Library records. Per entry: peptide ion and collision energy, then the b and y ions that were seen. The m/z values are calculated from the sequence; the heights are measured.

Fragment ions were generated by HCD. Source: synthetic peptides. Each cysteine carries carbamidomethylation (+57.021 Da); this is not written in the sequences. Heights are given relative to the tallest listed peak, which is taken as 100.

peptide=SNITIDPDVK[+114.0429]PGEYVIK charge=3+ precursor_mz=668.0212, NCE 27
147.1128, 5 = y1; 202.0822, 76 = b2; 260.1969, 6 = y2; 315.1663, 12 = b3; 359.2653, 2 = y3; 403.2263, 12 = y7++; 416.2140, 9 = b4; 522.3286, 5 = y4;
524.2953, 11 = y8++; 529.2980, 2 = b5; 573.8295, 5 = y9++; 631.3430, 3 = y10++; 644.3250, 4 = b6; 651.3712, 3 = y5; 679.8694, 100 = y11++; 708.3926, 5 = y6;
737.3828, 22 = y12++; 793.9249, 10 = y13++; 805.4454, 95 = y7; 844.4487, 28 = y14++; 900.9907, 13 = y15++; 955.4731, 3 = b9; 1047.5834, 20 = y8; 1146.6517, 4 = y9;
1261.6787, 3 = y10; 1358.7314, 10 = y11; 1473.7584, 3 = y12

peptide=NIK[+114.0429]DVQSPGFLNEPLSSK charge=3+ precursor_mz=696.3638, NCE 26
147.1128, 6 = y1; 228.1343, 16 = b2; 234.1448, 6 = y2; 321.1768, 9 = y3; 444.2453, 4 = y8++; 450.2327, 4 = b7++; 470.2722, 8 = b3; 498.7591, 3 = b8++;
531.3137, 33 = y5; 585.2991, 16 = b4; 594.8166, 100 = y11++; 600.8040, 4 = b10++; 638.3326, 26 = y12++; 660.3563, 14 = y6; 684.3675, 10 = b5; 702.3619, 6 = y13++;
774.3992, 55 = y7; 812.4261, 10 = b6; 887.4833, 36 = y8; 899.4581, 27 = b7; 930.4785, 39 = y16++; 1034.5516, 11 = y9; 1053.5323, 5 = b9; 1091.5731, 21 = y10;
1188.6259, 35 = y11; 1200.6007, 8 = b10; 1275.6580, 13 = y12

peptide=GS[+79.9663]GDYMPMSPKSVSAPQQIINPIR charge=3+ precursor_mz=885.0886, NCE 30
175.1190, 7 = y1; 385.2558, 19 = y3; 499.2987, 23 = y4; 539.8220, 40 = y9++; 575.3406, 3 = y10++; 612.3828, 35 = y5; 691.1793, 6 = b6; 725.4669, 24 = y6;
824.4807, 26 = y15++; 853.5254, 35 = y7; 867.9967, 10 = y16++; 933.5169, 5 = y17++; 981.5840, 6 = y8; 982.0433, 100 = y18++; 1047.5636, 15 = y19++; 1078.6367, 49 = y9;
1129.0952, 5 = y20++; 1149.6738, 8 = y10; 1236.7059, 22 = y11; 1422.8064, 7 = y13

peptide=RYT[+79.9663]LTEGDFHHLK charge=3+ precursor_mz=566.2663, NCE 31
147.1128, 51 = y1; 260.1969, 34 = y2; 267.6610, 16 = y4++; 320.1717, 92 = b2; 341.1952, 59 = y5++; 358.1624, 9 = b5++; 397.2558, 58 = y3; 398.7086, 10 = y6++;
427.2194, 49 = y7++; 491.7407, 14 = y8++; 501.1857, 8 = b3; 534.3147, 56 = y4; 542.2645, 9 = y9++; 614.2698, 9 = b4; 650.7715, 17 = b10++; 681.3831, 34 = y5;
719.3010, 18 = b11++; 796.4100, 25 = y6; 844.3600, 7 = b6; 853.4315, 100 = y7; 901.3815, 9 = b7; 982.4741, 46 = y8; 1016.4084, 27 = b8; 1083.5217, 13 = y9;
1163.4769, 11 = b9; 1300.5358, 15 = b10

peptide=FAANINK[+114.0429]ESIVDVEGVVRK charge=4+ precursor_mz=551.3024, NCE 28
147.1128, 12 = y1; 219.1128, 68 = b2; 279.6897, 8 = y5++; 290.1499, 9 = b3; 303.2139, 5 = y2; 344.2110, 7 = y6++; 393.7452, 19 = y7++; 402.2823, 12 = y3;
404.1928, 14 = b4; 451.2587, 19 = y8++; 500.7929, 47 = y9++; 517.2769, 15 = b5; 524.6299, 16 = y13+++; 545.2698, 12 = b9++; 557.3350, 26 = y10++; 558.3722, 76 = y5;
562.6442, 12 = y14+++; 600.3389, 19 = y15+++; 600.8510, 74 = y11++; 631.3198, 16 = b6; 638.3532, 26 = y16+++; 651.3461, 6 = b11++; 662.0322, 100 = y17+++; 665.3723, 65 = y12++;
685.7113, 64 = y18+++; 686.0322, 62 = b18+++; 687.4148, 55 = y6; 708.8595, 17 = b12++; 758.3937, 7 = b13++; 786.4412, 36 = y13++; 843.4626, 42 = y14++; 900.0047, 22 = y15++;
901.5101, 46 = y8; 1000.5786, 20 = y9; 1089.5323, 5 = b9

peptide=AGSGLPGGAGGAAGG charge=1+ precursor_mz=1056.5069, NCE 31
273.1194, 1 = b4; 386.2034, 4 = b5; 389.1779, 2 = y6; 460.2150, 1 = y7; 483.2562, 2 = b6; 517.2365, 3 = y8; 574.2579, 2 = y9; 597.2991, 2 = b8;
668.3362, 6 = b9; 671.3107, 100 = y10; 725.3577, 2 = b10; 782.3792, 3 = b11; 784.3948, 3 = y11; 853.4163, 6 = b12; 924.4534, 4 = b13; 981.4749, 2 = b14

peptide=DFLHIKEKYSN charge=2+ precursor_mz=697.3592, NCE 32
133.0608, 48 = y1; 220.0928, 46 = y2; 263.1026, 76 = b2; 376.1867, 7 = b3; 383.1561, 13 = y3; 506.2847, 13 = b8++; 509.7694, 87 = y8++; 511.2511, 17 = y4;
513.2456, 100 = b4; 566.3115, 26 = y9++; 587.8164, 35 = b9++; 626.3297, 39 = b5; 631.3324, 52 = b10++; 639.8457, 19 = y10++; 754.4246, 9 = b6; 768.3887, 57 = y6;
881.4727, 44 = y7; 883.4672, 7 = b7; 1011.5622, 13 = b8; 1018.5316, 28 = y8; 1131.6157, 4 = y9; 1174.6255, 6 = b9

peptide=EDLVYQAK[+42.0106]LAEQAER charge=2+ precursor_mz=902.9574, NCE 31
175.1190, 10 = y1; 245.0768, 43 = b2; 304.1616, 5 = y2; 358.1609, 60 = b3; 375.1987, 10 = y3; 457.2293, 17 = b4; 503.2572, 18 = y4; 620.2926, 4 = b5;
632.2998, 21 = y5; 674.8464, 2 = y11++; 703.3369, 52 = y6; 748.3512, 3 = b6; 816.4210, 48 = y7; 819.3883, 4 = b7; 986.5266, 51 = y8; 989.4938, 1 = b8;
1057.5636, 76 = y9; 1185.6222, 61 = y10; 1348.6855, 100 = y11; 1447.7540, 10 = y12